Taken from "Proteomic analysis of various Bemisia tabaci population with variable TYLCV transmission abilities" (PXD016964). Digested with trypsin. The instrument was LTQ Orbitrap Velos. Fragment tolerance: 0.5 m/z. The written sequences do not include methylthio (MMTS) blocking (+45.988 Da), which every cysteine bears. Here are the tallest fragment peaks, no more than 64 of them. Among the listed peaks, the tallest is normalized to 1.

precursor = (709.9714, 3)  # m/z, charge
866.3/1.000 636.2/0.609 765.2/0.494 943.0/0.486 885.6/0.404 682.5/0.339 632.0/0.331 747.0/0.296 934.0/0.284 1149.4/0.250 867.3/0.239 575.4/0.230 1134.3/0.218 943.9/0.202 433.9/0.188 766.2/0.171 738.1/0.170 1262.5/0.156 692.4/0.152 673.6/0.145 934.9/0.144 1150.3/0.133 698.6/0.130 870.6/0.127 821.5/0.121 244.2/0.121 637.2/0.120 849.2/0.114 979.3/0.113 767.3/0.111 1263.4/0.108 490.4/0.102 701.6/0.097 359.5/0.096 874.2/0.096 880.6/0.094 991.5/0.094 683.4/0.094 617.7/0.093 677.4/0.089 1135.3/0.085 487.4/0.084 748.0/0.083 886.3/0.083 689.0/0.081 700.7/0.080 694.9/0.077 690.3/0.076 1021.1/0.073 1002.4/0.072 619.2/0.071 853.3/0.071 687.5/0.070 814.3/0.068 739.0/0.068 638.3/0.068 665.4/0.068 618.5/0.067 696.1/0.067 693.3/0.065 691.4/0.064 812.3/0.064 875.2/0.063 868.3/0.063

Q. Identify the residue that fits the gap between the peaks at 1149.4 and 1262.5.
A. Taking the difference yields 113.1, in agreement with leucine or isoleucine (L/I), residue mass 113.1.

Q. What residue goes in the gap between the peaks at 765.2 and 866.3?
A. The residue mass of threonine (T) is 101.0, which matches the gap of 101.1.

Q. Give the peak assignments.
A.
- 636.2: y5
- 765.2: y6 +E
- 866.3: y7 +T
- 979.3: y8 +I
- 490.4: y8^2
- 853.3: b7
- 1002.4: b8 +C
- 1149.4: b9 +F
- 575.4: b9^2
- 1262.5: b10 +I
- 632.0: b10^2
- 682.5: b11^2 +T
- 747.0: b12^2 +E
- 821.5: b13^2 +C
- 885.6: b14^2 +Q
- 943.0: b15^2 +D
- 619.2: y5-NH3
- 812.3: b13-H2O^2
- 934.0: b15-H2O^2
- 244.2: y2 or y4^2
- 991.5: b16^2 or y16-H2O^2
- 637.2: y5 isotope
- 766.2: y6 isotope
- 867.3: y7 isotope
- 1150.3: b9 isotope
- 1263.4: b10 isotope

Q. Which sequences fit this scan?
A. KLGDEYFCFITECQDPK
Match confidence: 0.99